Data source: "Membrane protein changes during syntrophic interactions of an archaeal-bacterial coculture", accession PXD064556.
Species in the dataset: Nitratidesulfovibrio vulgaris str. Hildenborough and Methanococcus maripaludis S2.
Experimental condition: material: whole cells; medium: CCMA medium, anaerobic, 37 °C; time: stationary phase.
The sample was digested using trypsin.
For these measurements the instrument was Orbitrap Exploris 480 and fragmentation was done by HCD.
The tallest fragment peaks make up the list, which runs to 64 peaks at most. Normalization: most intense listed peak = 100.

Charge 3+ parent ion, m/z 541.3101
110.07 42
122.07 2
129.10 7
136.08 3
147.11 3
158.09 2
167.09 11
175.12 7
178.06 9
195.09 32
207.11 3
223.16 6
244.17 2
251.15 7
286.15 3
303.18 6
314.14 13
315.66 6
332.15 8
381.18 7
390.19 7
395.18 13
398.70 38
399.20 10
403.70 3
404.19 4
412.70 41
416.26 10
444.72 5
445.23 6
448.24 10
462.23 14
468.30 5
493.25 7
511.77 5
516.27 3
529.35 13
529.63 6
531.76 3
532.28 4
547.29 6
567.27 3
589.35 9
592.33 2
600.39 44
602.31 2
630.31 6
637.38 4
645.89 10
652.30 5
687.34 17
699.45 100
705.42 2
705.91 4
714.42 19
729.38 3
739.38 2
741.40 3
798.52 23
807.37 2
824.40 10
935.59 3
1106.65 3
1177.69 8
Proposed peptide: GHHLAGNHVVAIIGAR
Assignment confidence: 0.99
Mods: none
Theoretical neutral mass: 1620.8961 Da
Precursor mass error: +7.6 ppm
Share of listed intensity explained: 74%
Bond coverage: 12 of 15
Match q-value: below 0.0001
Source protein: Oxidoreductase, NAD-binding, putative (DVU_2475, Q728X7)
Residues: 121-136
Protein's organism: Nitratidesulfovibrio vulgaris
Residues the ladder does not order: G1-H2, G6-N7, G14-A15
Annotation:
- imm. H, 110.07
- y1-NH3, 158.09
- a2, 167.09
- y1, 175.12
- b2, 195.09
- HL-CO internal, 223.16
- HL internal, 251.15
- y3-NH3, 286.15
- y3, 303.18
- b3-H2O, 314.14
- b3, 332.15
- b8-H2O++, 403.70
- b8-NH3++, 404.19
- b8++, 412.70
- y4, 416.26
- b4, 445.23
- b9++, 462.23
- y9++, 468.30
- b10++, 511.77
- b5, 516.27
- y5, 529.35
- b11++, 547.29
- y12++, 589.35
- y6, 600.39
- y13-NH3++, 637.38
- y13++, 645.89
- b7, 687.34
- y7, 699.45
- y14-NH3++, 705.91
- y14++, 714.42
- y8, 798.52
- b8-NH3, 807.37
- b8, 824.40
- y11, 1106.65
- y12, 1177.69